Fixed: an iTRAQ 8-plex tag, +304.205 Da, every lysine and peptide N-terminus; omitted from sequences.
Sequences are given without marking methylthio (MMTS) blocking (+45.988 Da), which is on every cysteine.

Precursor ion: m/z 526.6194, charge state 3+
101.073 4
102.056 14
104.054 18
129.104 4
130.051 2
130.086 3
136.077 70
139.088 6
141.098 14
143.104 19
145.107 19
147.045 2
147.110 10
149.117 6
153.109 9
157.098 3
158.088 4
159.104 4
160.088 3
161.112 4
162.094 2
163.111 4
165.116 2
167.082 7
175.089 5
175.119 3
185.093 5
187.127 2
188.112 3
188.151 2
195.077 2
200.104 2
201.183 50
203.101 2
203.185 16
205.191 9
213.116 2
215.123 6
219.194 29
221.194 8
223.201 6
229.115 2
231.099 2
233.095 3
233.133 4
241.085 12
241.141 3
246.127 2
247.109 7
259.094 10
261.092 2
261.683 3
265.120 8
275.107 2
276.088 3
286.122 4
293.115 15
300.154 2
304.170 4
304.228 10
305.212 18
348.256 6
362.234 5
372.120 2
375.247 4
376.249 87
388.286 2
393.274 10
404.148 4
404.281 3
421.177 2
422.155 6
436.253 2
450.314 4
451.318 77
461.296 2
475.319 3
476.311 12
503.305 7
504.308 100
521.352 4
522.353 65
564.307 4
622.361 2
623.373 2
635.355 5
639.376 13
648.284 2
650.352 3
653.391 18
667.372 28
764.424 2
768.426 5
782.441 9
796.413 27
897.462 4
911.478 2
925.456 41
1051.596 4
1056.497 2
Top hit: AQYEEMAK, firm
Elemental formula: C55[13C]14H112N16[15N]2O21S
Error: -1.1 ppm
Cleavages seen: 7 of 7
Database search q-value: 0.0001
Precursor neutral mass: 1576.836 Da
Annotation:
451.318: y1 +K
522.353: y2 +A
261.683: y2++
653.391: y3 +M
782.441: y4 +E
911.478: y5 +E
376.249: b1 +A
504.308: b2 +Q
667.372: b3 +Y
796.413: b4 +E
925.456: b5 +E
1056.497: b6 +M
764.424: y4-H2O
348.256: a1
476.311: a2
639.376: a3
897.462: a5
231.099: internal EE-CO
233.095: internal EM-CO
259.094: internal EE
261.092: internal EM
265.120: internal YE-CO
293.115: internal YE
404.148: internal YEE-H2O
422.155: internal YEE
102.056: immonium E
104.054: immonium M
136.077: immonium Y
305.212: whole tag

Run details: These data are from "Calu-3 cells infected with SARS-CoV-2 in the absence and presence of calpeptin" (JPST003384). Source species: Homo sapiens. Conditions of this sample: strain: Calu-3; material: cells. Protease used: trypsin. Data acquired on TripleTOF 5600.